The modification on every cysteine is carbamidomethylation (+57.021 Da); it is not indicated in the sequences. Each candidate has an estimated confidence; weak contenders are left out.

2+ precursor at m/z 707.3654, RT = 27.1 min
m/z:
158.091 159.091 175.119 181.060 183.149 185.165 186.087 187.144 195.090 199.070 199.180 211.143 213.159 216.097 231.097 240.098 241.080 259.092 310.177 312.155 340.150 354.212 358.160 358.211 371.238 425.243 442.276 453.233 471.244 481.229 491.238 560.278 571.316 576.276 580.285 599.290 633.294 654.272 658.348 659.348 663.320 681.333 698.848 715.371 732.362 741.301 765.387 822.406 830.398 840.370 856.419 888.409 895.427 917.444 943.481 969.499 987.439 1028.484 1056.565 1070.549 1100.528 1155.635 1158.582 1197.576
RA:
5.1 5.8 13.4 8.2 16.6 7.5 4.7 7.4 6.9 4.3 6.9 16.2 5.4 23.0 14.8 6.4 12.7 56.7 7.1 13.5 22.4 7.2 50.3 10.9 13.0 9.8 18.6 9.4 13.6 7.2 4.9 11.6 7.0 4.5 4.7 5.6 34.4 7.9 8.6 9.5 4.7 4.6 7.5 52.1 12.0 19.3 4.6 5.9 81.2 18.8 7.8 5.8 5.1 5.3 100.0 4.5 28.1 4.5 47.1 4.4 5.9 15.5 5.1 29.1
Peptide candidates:
  EEVILDGSEAPVR 0.99
Calculated monoisotopic mass: 1412.7147 Da | Error: +1.1 ppm | Matched intensity: 58% | Bonds covered: 10 of 12 | Precursor neutral mass: 1412.716 Da
Annotation: 943.481 -> y9; 830.398 -> y8; 259.092 -> b2; 715.371 -> y7; 358.160 -> b3; 1056.565 -> y10; 340.150 -> b3-H2O; 442.276 -> y4; 1155.635 -> y11; 231.097 -> a2; 471.244 -> b4; 175.119 -> y1; 371.238 -> y3; 241.080 -> b2-H2O; 453.233 -> b4-H2O; 658.348 -> y6; 185.165 -> internal-VI-CO; 698.848 -> precursor-NH3 2+; 354.212 -> y3-NH3; 571.316 -> y5; 213.159 -> internal-VI; 158.091 -> y1-NH3

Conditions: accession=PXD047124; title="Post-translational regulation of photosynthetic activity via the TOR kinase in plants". The origin of the sample is Nicotiana benthamiana. Sample details: material: leaf; treatment: biotin labelling; time: 30 min; extract: streptavidin enrichment of biotinylated proteins. The proteins had been digested by trypsin. Mass spectrometer Q Exactive, fragmentation HCD.